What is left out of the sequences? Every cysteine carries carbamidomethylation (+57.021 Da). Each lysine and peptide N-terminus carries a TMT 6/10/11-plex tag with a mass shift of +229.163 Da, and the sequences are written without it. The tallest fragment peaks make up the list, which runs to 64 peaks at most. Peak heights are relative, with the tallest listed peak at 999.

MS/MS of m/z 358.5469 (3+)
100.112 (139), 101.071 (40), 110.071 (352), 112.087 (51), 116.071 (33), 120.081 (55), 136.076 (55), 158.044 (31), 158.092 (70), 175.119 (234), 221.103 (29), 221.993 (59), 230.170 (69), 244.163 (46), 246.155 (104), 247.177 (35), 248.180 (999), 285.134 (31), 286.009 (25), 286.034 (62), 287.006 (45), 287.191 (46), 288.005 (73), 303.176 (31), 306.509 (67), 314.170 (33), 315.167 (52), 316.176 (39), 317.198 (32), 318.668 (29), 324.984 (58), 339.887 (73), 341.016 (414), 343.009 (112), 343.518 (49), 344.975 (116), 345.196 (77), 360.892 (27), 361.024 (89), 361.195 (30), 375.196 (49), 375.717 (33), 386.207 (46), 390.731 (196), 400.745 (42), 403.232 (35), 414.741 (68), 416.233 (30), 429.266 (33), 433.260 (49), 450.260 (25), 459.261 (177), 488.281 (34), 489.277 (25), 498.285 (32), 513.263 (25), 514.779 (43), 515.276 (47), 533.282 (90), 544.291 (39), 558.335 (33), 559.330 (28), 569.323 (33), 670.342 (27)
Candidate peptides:
1. REALEAR | 90%
Mods: only the fixed ones
Theoretical neutral mass: 1072.6192 Da
Matched intensity: 15%
Precursor neutral mass: 1072.619 Da
Stretches of unproven order: R1-A3
Identified fragments:
175.119 → y1 +R
246.155 → y2 +A
375.196 → y3 +E
488.281 → y4 +L
414.741 → b5(2+)
450.260 → b6(2+) +A
158.092 → y1-NH3
498.285 → b2-NH3
569.323 → b3-NH3
112.087 → R-NH3 immonium
230.170 → whole tag

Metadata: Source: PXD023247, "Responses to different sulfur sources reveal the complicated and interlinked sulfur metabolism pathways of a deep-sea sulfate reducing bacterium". The sample originates from Oceanidesulfovibrio marinus. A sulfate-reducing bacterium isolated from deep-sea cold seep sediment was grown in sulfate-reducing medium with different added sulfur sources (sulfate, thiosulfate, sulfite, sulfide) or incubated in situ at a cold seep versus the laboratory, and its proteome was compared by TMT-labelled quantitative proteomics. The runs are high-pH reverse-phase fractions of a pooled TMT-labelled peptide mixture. Experimental condition: run type: fraction series; strain: CS1; material: cells. Proteins were subjected to digestion with trypsin. Peptides were fragmented with HCD and the spectra were recorded on Q Exactive Plus.